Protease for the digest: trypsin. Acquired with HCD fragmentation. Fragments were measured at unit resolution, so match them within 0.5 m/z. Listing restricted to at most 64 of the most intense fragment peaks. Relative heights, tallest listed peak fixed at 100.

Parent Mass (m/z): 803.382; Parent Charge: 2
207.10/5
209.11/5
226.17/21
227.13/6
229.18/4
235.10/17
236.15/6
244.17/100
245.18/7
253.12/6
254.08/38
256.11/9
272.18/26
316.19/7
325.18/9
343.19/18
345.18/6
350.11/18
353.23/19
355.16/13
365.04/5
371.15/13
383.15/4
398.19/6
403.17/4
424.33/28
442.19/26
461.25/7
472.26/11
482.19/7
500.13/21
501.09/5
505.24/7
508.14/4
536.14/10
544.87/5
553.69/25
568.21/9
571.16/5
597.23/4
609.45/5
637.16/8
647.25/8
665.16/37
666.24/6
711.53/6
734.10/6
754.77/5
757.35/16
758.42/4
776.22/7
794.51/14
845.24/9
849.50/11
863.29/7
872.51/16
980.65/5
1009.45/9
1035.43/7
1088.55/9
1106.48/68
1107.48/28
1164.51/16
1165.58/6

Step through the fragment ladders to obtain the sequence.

The precursor at m/z 803.382 with charge 2+ has a neutral mass of 1604.749 Da.

y-ion ladder, read starting at the C-terminus, from H2O plus a proton (19.018):
y2 244.17: +225.15 = a gap that fits K/Q + P (order open)
y3 345.18: +101.01 = T
y4 442.19: +97.01 = P
y5 571.16: +128.97 = E
y6 757.35: +186.19 = W
y7 872.51: +115.16 = D
y8 1009.45: +136.94 = H
y9 1106.48: +97.03 = P
Gap from the last y ion to MH+: 499.28 = a stretch that the mass alone does not identify

b series from the N-terminal end, starting value H+ (1.007):
b ion 272.18: +271.17 = a gap that fits D + R (order open)
b ion 371.15: +98.97 = V
b ion 500.13: +128.98 = E
b ion 597.23: +97.10 = P
b ion 849.50: +252.27 = a gap that fits D + H (order open)
b ion 1035.43: +185.93 = W
b ion 1164.51: +129.08 = E

That gives {271.17}VEPHDWEPT{225.15}; these steps do not settle the rest.

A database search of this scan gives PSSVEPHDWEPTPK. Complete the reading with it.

- PSS: calculated 271.117, observed 271.17
- PK: calculated 225.148, observed 225.15
The peptide's calculated mass is 1604.747 Da.

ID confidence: 0.99
Ion assignments:
226.17	y2-H2O
244.17	y2
254.08	b3-H2O
272.18	b3
343.19	a4
345.18	y3
353.23	b4-H2O
371.15	b4
424.33	y4-H2O
442.19	y4
472.26	a5
482.19	b5-H2O
500.13	b5
501.09	b5 iso1
505.24	y8 2+
553.69	y9 2+
571.16	y5
597.23	b6
711.53	y12 2+
754.77	y13 2+
757.35	y6
758.42	y6 iso1
794.51	precursor-H2O 2+
849.50	b8
872.51	y7
1009.45	y8
1035.43	b9
1088.55	y9-H2O
1106.48	y9
1107.48	y9 iso1
1164.51	b10
1165.58	b10 iso1